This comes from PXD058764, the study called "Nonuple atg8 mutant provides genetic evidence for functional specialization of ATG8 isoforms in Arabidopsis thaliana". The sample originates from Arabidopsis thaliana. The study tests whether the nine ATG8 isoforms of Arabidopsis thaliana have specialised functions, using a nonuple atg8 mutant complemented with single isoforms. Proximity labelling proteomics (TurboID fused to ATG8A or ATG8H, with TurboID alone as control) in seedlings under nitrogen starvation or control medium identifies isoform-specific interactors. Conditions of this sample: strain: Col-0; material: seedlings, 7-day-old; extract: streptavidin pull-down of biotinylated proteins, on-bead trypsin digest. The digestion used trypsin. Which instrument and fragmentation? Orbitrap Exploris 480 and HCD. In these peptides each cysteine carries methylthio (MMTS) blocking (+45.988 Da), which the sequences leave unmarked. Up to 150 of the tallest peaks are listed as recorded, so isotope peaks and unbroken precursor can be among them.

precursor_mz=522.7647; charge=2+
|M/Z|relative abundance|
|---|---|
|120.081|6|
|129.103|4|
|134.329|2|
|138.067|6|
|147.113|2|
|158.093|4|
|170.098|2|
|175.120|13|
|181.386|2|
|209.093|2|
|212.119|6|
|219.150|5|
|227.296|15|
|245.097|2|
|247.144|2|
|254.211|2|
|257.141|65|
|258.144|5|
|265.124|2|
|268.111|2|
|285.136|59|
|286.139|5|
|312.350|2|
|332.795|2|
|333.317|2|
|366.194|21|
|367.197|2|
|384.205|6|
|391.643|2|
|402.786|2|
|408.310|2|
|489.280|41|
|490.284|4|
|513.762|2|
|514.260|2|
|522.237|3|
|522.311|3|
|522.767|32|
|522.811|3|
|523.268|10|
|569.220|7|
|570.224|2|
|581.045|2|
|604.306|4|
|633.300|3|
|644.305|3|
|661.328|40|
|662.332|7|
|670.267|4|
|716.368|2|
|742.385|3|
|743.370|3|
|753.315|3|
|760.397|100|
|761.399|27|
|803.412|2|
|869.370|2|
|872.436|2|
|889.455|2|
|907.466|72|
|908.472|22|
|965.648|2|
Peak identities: 175.120 = y1 +R | 489.280 = y5 | 604.306 = y6 +D | 661.328 = y7 +G | 760.397 = y8 +V | 907.466 = y9 +F | 285.136 = b2 +HF | 384.205 = b3 +V | 158.093 = y1-NH3 | 644.305 = y7-NH3 | 742.385 = y8-H2O | 743.370 = y8-NH3 | 889.455 = y9-H2O | 366.194 = b3-H2O | 257.141 = a2 | 513.762 = prec-H2O++ | 522.767 = prec++ | 219.150 = int(FV-CO) | 247.144 = int(FV) | 258.144 = int(GTV) | 120.081 = immonium F | 286.139 = b2 isotope | 367.197 = b3-H2O isotope | 490.284 = y5 isotope | 514.260 = prec-H2O++ isotope | 523.268 = prec++ isotope | 662.332 = y7 isotope | 761.399 = y8 isotope | 908.472 = y9 isotope
Best hit: HFVGDGGTVR 0.99
Calculated mass: 1043.5148 Da
Precursor error: +0.0 ppm
Share of listed intensity explained: 86%
Backbone bonds with an ion: 6 of 9
Measured neutral mass: 1043.515 Da